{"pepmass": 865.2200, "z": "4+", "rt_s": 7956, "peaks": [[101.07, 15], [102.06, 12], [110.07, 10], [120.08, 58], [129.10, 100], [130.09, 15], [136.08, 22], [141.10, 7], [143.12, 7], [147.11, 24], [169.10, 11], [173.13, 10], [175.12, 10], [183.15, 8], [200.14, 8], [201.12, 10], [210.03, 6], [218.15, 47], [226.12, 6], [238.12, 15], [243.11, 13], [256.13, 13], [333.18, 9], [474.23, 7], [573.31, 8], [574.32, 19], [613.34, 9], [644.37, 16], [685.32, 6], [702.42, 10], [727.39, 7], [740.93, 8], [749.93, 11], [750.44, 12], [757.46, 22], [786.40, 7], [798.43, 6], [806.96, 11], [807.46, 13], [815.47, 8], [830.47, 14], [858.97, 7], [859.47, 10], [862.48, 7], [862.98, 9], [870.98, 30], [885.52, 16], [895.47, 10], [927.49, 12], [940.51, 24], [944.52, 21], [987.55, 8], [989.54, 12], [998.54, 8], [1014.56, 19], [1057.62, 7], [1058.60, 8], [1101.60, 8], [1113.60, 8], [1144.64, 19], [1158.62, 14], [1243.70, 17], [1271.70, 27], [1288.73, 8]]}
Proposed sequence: RLTVSSLQESGLKVNQPASFAVSLNGAKGAIDAK at M+1 - strong
Calculated monoisotopic mass: 3455.8736 Da | Cleavages seen: 21 of 33 | Order not fixed by the main ion series: R1-S6, K13-V14, A18-S19, F20-A21, S23-L24, G26-A27, G29-I31
Assigned peaks: {"immonium Q": 101.07, "immonium E": 102.06, "immonium F": 120.08, "y1-18": 129.10, "y1-17": 130.09, "int. PA-28": 141.10, "y1": 147.11, "int. PA": 169.10, "y2-18": 200.14, "y2-17": 201.12, "y2": 218.15, "int. QP": 226.12, "int. PAS-18": 238.12, "int. NQ": 243.11, "int. PAS": 256.13, "y3": 333.18, "int. PASFA": 474.23, "y6": 574.32, "b17^3": 613.34, "b6": 644.37, "y7": 702.42, "b14-18^2": 740.93, "b14^2": 749.93, "b14^2 isotope": 750.44, "b7": 757.46, "b15^2": 806.96, "b15^2 isotope": 807.46, "y9": 830.47, "y18^2": 858.97, "y18^2 isotope": 859.47, "b16-17^2": 862.48, "b16-17^2 isotope": 862.98, "b16^2": 870.98, "b8": 885.52, "y10-17": 927.49, "y10": 944.52, "b19-18^2": 989.54, "b19^2": 998.54, "b9": 1014.56, "b10": 1101.60, "y12": 1144.64, "b11": 1158.62, "y13": 1243.70, "b12": 1271.70}

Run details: The sample comes from Homo sapiens. Experimental condition: material: peripheral blood mononuclear cells; treatment: inflammatory stimulation plus dexamethasone; extract: nuclear proteins; method: Q Exactive LC-MS/MS. Digestion enzyme: trypsin. The experiment used HCD for fragmentation.